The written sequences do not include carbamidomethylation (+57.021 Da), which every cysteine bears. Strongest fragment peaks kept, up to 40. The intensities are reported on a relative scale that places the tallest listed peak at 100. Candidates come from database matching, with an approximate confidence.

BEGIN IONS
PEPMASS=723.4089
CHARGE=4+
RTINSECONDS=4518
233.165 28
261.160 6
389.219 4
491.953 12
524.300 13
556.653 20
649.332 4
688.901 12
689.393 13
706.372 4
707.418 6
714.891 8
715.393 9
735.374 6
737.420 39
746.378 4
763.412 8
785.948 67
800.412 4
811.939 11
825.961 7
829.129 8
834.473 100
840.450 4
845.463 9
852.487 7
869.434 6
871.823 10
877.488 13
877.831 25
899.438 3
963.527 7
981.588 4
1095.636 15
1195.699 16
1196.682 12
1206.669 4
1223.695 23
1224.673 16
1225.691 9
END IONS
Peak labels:
m/z 869.434: y(8)
m/z 688.901: y(12)++
m/z 737.420: y(13)++ +P
m/z 491.953: y(13)+++
m/z 785.948: y(14)++ +P
m/z 524.300: y(14)+++
m/z 834.473: y(15)++ +P
m/z 556.653: y(15)+++
m/z 877.488: y(23)+++
m/z 261.160: b(2) +FI
m/z 389.219: b(3) +Q
m/z 981.588: b(8)
m/z 1095.636: b(9) +N
m/z 1223.695: b(10) +Q
m/z 825.961: y(15)-NH3++
m/z 1206.669: b(10)-NH3
m/z 233.165: a(2)
m/z 1195.699: a(10)
m/z 707.418: int PR[Dimethyl]PTLN
Peptide: FIQPR[Dimethyl]PTLNQPPPPLIR[Dimethyl]PANSMPPR
Confidence in the match: unlikely
Competing matches: -

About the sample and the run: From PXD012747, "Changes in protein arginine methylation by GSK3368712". The biological material was derived from Homo sapiens. Urea lysis, reduction, alkylation, trypsin digestion, C18 desalting; immunoaffinity enrichment (MethylScan) with mono-methyl, asymmetric and symmetric dimethyl arginine motif antibodies; STAGE tip cleanup, secondary trypsin digest; label-free LC-MS/MS on Orbitrap Fusion Lumos. The proteins underwent trypsin digestion. Fragmented by HCD.